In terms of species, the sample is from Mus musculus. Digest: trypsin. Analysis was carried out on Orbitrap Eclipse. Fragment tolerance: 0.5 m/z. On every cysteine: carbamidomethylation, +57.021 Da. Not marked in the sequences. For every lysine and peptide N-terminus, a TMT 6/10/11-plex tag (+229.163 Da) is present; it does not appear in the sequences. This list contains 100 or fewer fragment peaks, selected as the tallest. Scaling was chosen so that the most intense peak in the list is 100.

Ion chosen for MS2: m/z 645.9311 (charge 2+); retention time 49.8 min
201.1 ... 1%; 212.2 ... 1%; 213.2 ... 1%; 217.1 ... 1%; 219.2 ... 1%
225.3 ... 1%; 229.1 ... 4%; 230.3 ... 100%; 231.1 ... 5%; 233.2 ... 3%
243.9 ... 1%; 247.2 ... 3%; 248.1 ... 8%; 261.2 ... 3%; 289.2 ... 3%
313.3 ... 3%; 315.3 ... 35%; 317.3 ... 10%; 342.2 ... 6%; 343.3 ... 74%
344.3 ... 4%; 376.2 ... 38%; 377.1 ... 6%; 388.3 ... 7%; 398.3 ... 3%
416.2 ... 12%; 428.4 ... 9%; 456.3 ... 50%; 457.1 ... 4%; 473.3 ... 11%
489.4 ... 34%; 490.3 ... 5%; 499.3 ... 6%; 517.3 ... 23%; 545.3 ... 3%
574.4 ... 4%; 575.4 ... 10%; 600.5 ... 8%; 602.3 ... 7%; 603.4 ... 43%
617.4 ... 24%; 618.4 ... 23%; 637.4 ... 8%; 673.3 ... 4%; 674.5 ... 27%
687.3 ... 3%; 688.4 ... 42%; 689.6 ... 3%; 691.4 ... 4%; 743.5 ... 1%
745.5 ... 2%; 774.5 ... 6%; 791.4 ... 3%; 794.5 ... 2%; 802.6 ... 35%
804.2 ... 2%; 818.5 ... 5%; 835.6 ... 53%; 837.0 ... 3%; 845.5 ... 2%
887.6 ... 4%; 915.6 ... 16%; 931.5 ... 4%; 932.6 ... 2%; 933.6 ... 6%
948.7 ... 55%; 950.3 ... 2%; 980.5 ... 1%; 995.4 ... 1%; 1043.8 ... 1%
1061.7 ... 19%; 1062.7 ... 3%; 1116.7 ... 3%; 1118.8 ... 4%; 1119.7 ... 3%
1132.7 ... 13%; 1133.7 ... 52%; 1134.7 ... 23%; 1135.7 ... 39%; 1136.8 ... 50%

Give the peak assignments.
315.3 a1 | 343.3 b1 | 376.2 y1 | 377.1 y1 M+1 | 428.4 a2 | 456.3 b2 | 489.4 y2 | 490.3 y2 M+1 | 575.4 a3 | 600.5 y3-NH3 | 603.4 b3 | 617.4 y3 | 674.5 b4 | 688.4 y4 | 689.6 y4 M+1 | 774.5 a5 | 802.6 b5 | 818.5 y5-NH3 | 835.6 y5 | 887.6 a6 | 915.6 b6 | 948.7 y6

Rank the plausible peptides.
LLFAQLK
Match confidence: 99%

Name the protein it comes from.
Pantetheinase (Vnn1, Q9Z0K8), residues 301 to 307.